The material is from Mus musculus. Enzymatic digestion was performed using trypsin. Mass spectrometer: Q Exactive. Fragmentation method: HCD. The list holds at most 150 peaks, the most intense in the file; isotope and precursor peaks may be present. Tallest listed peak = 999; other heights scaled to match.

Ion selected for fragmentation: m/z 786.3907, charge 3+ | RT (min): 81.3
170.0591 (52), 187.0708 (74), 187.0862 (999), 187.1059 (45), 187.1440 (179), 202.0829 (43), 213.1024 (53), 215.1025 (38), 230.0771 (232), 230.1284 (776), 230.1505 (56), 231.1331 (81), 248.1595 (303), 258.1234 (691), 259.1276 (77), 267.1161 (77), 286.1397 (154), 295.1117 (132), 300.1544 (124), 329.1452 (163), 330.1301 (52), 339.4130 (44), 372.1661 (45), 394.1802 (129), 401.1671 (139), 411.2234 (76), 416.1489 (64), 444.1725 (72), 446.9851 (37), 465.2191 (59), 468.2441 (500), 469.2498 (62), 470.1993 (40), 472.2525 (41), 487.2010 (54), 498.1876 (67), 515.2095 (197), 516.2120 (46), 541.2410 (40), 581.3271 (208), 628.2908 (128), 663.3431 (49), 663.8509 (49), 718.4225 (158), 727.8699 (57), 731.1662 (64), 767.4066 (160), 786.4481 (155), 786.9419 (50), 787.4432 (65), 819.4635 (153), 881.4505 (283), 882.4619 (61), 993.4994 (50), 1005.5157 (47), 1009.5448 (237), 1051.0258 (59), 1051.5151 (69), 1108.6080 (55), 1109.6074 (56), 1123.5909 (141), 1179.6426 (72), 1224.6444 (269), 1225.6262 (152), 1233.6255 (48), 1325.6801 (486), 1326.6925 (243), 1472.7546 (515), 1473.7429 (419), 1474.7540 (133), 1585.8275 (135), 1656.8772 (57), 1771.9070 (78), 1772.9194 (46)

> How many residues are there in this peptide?
It has 19 residues.

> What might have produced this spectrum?
AWNDVDALFTTK[+114.0429]NWLGYTK
Certainty: 98%

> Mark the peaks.
230.1284  a2
258.1234  b2
1472.7546  y11
468.2441  y4
1325.6801  y10
248.1595  y2
881.4505  y7
1224.6444  y9
1326.6925  y10 13C
230.0771  ND internal
581.3271  y5
329.1452  NDV internal
767.4066  y6
286.1397  VDA internal
1123.5909  y8
401.1671  DVDA internal
1585.8275  y12
300.1544  DAL internal
231.1331  a2 13C
1771.9070  y14
259.1276  b2 13C
411.2234  y3
187.0708  DA internal
444.1725  NDVD internal
469.2498  y4 13C
882.4619  y7 13C
1656.8772  y13
727.8699  y11-H2O++
230.1505  y2-H2O
487.2010  b4
330.1301  DVD internal
993.4994  y16++
663.8509  y10++ 13C
663.3431  y10++
1772.9194  y14 13C
372.1661  b3
187.1059  DV-CO internal
202.0829  ND-CO internal
215.1025  DV internal